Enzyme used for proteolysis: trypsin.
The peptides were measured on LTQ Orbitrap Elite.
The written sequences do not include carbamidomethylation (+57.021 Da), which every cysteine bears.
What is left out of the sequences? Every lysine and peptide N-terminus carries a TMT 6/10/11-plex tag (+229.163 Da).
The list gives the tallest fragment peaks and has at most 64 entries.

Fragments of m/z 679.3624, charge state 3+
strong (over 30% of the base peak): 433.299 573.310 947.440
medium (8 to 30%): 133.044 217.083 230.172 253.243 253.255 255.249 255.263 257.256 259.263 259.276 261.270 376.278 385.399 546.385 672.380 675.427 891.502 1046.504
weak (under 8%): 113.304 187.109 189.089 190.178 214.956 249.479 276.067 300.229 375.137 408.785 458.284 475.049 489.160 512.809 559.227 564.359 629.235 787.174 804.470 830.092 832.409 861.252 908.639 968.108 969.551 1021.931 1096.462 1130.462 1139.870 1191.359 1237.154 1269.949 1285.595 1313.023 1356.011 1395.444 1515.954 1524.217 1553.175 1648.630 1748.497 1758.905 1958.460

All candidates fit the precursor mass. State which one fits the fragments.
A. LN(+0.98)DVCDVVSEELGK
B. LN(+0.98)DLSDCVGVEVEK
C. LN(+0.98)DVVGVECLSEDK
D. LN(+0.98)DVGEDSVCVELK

Choice A (LN(+0.98)DVCDVVSEELGK). Matching the b and y ions to the spectrum gives 12 for A, 3 for B, 4 for C and 4 for D.

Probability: 90%
Ions assigned: immonium C(cam) (133.04); int(VS) (187.11); int(SE-CO) (189.09); int(SE) (217.08); intact tag (230.17); int(CD) (276.07); int(DVC) (375.14); y(1)+ (376.28); y(2)+ (433.30); b(2)+ (458.28); y(3)+ (546.39); b(3)+ (573.31); b(4)+ (672.38); y(4)+ (675.43); y(5)+ (804.47); b(5)+ (832.41); y(6)+ (891.50); b(6)+ (947.44); b(7)+ (1046.50)